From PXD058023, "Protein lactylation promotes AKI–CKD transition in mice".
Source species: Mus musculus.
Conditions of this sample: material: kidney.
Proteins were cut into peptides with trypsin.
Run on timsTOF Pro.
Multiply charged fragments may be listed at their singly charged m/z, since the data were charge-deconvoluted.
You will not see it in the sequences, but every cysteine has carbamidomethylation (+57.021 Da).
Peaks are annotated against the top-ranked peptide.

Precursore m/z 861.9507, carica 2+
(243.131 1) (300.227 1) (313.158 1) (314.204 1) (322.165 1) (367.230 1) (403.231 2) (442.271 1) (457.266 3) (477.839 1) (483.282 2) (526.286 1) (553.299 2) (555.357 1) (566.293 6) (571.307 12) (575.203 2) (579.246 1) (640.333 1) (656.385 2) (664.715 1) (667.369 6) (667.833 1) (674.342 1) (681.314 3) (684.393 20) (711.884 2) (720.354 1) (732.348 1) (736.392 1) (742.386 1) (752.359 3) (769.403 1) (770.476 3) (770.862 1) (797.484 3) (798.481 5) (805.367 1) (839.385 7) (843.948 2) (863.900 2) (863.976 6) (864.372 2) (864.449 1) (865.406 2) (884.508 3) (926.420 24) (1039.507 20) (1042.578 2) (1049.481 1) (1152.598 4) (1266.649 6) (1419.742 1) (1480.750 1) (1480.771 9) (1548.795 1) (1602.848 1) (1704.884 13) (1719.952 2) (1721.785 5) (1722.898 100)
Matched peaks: 243.131 -> b2, 403.231 -> y3, 457.266 -> b3, 553.299 -> b4-H2O, 566.293 -> y4, 571.307 -> b4, 667.369 -> b5-NH3, 681.314 -> y5, 684.393 -> b5, 752.359 -> y6, 797.484 -> b6, 839.385 -> y7, 884.508 -> b7, 926.420 -> y8, 1039.507 -> y9, 1042.578 -> b9, 1152.598 -> y10, 1266.649 -> y11, 1419.742 -> b12, 1480.771 -> y12, 1548.795 -> b13, 1722.898 -> precursor
Possible peptides:
1) IEK[hydroxyisobutyryl]NILSSADYVER: 90%
Modified residues: hydroxyisobutyrylation on K3; Molecular formula: C75H123N19O27; Monoisotopic mass: 1721.8836 Da; Intensity explained: 75%; Source protein: Syntaxin-4 (Stx4, P70452); Observed mass: 1721.887 Da